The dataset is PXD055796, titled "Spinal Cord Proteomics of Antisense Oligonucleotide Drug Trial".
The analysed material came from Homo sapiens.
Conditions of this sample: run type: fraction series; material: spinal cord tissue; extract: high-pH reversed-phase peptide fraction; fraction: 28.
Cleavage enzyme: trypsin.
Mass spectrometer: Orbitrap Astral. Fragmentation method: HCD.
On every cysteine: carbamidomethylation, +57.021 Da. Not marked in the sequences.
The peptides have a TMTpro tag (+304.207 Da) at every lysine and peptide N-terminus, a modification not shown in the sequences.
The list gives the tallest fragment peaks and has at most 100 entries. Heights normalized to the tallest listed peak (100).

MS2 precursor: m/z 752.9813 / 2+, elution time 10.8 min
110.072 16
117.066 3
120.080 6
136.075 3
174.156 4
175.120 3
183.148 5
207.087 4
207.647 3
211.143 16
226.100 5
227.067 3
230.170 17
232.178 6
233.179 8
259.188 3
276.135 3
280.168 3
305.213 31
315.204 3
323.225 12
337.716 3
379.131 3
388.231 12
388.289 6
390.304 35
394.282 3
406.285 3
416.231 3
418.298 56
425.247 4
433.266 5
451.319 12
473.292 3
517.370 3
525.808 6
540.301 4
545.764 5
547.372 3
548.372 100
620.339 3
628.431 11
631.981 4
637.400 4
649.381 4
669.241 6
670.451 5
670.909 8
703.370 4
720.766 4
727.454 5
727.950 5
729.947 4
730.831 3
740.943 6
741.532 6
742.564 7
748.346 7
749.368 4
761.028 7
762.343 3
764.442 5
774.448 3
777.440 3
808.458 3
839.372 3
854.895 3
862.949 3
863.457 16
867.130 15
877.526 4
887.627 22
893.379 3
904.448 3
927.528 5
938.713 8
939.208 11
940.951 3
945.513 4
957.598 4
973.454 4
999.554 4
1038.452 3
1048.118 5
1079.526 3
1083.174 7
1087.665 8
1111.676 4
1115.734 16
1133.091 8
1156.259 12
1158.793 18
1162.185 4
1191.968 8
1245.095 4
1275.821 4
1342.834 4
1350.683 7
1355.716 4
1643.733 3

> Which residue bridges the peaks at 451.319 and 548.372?
A gap of 97.053 fits proline (P), residue mass 97.053.

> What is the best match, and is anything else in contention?
1) IPLLTDPK, high, 90%

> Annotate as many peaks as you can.
451.319 y_1 +K | 548.372 y_2 +P | 764.442 y_4 +TD | 877.526 y_5 +L | 1087.665 y_7 +PL | 418.298 b_1 +I | 628.431 b_3 +PL | 741.532 b_4 +L | 957.598 b_6 +TD | 390.304 a_1 | 540.301 internal PLLTD | 305.213 cleaved tag

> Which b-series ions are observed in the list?
b1, b3, b4 and b6.

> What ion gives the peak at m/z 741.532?
What appears at m/z 741.532 is b_4, namely the first 4 residues (IPLL), charge 1+.

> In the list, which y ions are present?
y1, y2, y4, y5 and y7.

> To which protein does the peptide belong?
Epoxide hydrolase 1 (EPHX1, P07099), residues 161 to 168.